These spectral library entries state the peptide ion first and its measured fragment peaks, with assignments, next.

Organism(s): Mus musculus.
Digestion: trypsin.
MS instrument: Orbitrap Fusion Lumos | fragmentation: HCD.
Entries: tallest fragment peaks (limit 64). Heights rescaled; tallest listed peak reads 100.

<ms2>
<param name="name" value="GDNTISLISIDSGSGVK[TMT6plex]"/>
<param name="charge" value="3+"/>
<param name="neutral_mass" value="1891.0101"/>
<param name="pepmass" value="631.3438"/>
<productMz>145.06 171.08 173.06 173.13 178.20 183.11 185.06 188.10 198.09 199.18 201.12 203.07 215.14 216.10 227.18 229.12 230.08 230.17 242.08 269.09 284.16 287.10 296.20 313.11 314.21 316.15 325.11 329.11 342.14 343.13 352.13 355.16 370.14 376.28 383.23 388.15 398.20 401.24 438.20 439.16 456.21 457.17 475.34 483.22 532.37 535.21 552.24 553.23 570.25 619.40 658.41 665.33 676.42 683.34 745.44 763.45 842.46 860.47 878.48 991.56 1060.58 1061.59 1078.59 1079.60</productMz>
<RelativeIntensity>5.5 3.4 3.8 36.6 19.8 3.0 4.1 3.1 9.2 3.2 25.1 3.2 3.1 6.8 2.4 3.9 2.8 14.6 5.6 2.5 3.1 3.5 9.3 3.1 6.1 8.2 3.9 2.7 2.5 3.8 5.6 2.6 20.4 100.0 9.1 11.5 2.7 4.1 7.1 2.7 5.3 2.7 21.7 5.8 45.3 5.6 5.2 3.7 6.0 25.1 3.7 4.2 24.8 4.0 5.3 23.3 2.5 9.7 26.7 3.9 3.4 4.7 7.0 9.0</RelativeIntensity>
<assignment>"a2" "" "b2" "internal IS-CO" "" "internal IS-H2O" "internal DS-H2O" "internal NT-CO" "internal NT-H2O" "internal LI-CO" "internal IS" "internal DS" "internal TI" "internal NT" "internal LI" "internal ID" "internal DN" "whole tag" "" "b3-H2O" "" "b3" "internal ISL-H2O" "" "internal ISL" "internal SID" "" "" "" "" "" "" "b4-H2O" "y1" "" "b4" "" "internal SLIS" "" "" "" "" "y2" "b5-H2O" "y3" "" "" "" "b6-H2O" "y4" "y5-H2O" "" "y5" "b7-H2O" "y6-H2O" "y6" "" "y7-H2O" "y7" "y8" "y9-H2O" "" "y9" "y9 isotope"</assignment>
</ms2>
Match probability: 0.99

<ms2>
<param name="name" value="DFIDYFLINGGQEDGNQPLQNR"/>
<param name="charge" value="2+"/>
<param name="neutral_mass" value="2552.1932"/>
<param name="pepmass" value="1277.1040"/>
<productMz>120.08 136.08 175.12 178.20 178.20 229.12 233.16 235.11 251.10 261.16 263.10 272.14 279.10 283.14 289.16 311.14 331.16 339.20 353.15 365.15 376.19 376.28 381.14 392.18 394.12 400.19 417.22 424.22 426.17 491.21 494.23 539.25 541.19 559.28 609.25 610.33 627.36 636.27 654.28 688.26 755.42 756.42 801.34 910.46 926.48 1041.51 1170.55 1171.55 1355.63 1356.63 1396.63 1412.65 1413.65 1492.65 1509.67 1510.67 1526.69 1527.70 1623.76 1639.77 1640.78 1753.86 1754.86 1901.94</productMz>
<RelativeIntensity>34.4 19.1 22.5 23.4 46.9 8.3 15.6 67.4 22.9 15.5 55.2 8.7 25.5 20.3 16.2 20.5 9.7 15.0 10.1 10.0 41.8 12.0 20.9 8.5 14.2 8.2 16.4 6.8 36.3 34.1 8.3 15.2 15.6 10.4 6.2 29.1 90.7 6.5 14.0 8.7 9.1 9.4 16.8 8.6 100.0 17.3 8.1 14.6 8.2 16.3 7.3 21.9 41.2 8.6 14.5 31.4 29.1 72.1 13.5 7.8 36.8 14.3 22.4 11.3</RelativeIntensity>
<assignment>"imm F" "imm Y" "y1" "" "" "internal ID" "internal FI-CO" "a2" "internal DY-CO" "internal FI" "b2" "y2-NH3" "internal DY" "internal YF-CO" "y2" "internal YF" "" "internal QPL" "" "" "b3" "" "" "internal IDY" "" "y3-NH3" "y3" "internal YFL" "internal DYF" "b4" "" "internal FIDY" "" "" "" "y5-NH3" "y5" "b5-H2O" "b5" "" "y6" "" "b6" "" "y8" "y9" "y10" "" "y12" "" "" "y13" "" "" "y14-NH3" "" "y14" "" "" "y15" "" "" "" ""</assignment>
</ms2>
Match probability: 0.99